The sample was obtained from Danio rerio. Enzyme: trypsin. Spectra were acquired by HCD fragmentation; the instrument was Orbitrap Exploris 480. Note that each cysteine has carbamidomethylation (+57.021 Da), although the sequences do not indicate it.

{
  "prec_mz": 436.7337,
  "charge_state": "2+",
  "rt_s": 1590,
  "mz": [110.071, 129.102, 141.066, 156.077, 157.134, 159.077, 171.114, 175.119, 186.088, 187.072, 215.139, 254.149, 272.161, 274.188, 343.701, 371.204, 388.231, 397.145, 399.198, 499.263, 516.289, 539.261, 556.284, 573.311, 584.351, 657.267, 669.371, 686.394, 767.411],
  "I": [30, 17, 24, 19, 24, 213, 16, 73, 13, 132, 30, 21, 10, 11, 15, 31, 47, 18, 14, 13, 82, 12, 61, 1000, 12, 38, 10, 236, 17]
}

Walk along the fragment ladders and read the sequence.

With a charge of 2+, the precursor at m/z 436.7337 amounts to 871.453 Da as a neutral molecule.

Beginning at water plus a proton (19.018), read the y ions from the C-terminus:
y1 175.119: +156.101 = R
y2 274.188: +99.069 = V
y3 388.231: +114.043 = N
y4 516.289: +128.058 = Q
y5 573.311: +57.022 = G
y6 686.394: +113.083 = L/I
From the final y ion to the whole peptide (MH+): 186.07 = a gap (could be W, or A + D, or E + G, in either order)

Result: (186.07 Da)LGQNVR, incomplete where a mass is shown. L stands for leucine or isoleucine, which have the same mass.

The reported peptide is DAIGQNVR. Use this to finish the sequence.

186.07: DA, 186.064 by calculation
Peptide mass: 871.451 Da (calculated).

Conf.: 0.99
Fragment annotation: 573.311 [y5] | 686.394 [y6] | 159.077 [a2] | 187.072 [b2] | 516.289 [y4] | 175.119 [y1] | 556.284 [y5-NH3] | 388.231 [y3] | 371.204 [y3-NH3] | 171.114 [internal IG] | 343.701 [y6(2+)] | 399.198 [internal GQNV] | 186.088 [internal GQ] | 499.263 [y4-NH3] | 274.188 [y2] | 669.371 [y6-NH3] | 272.161 [a3]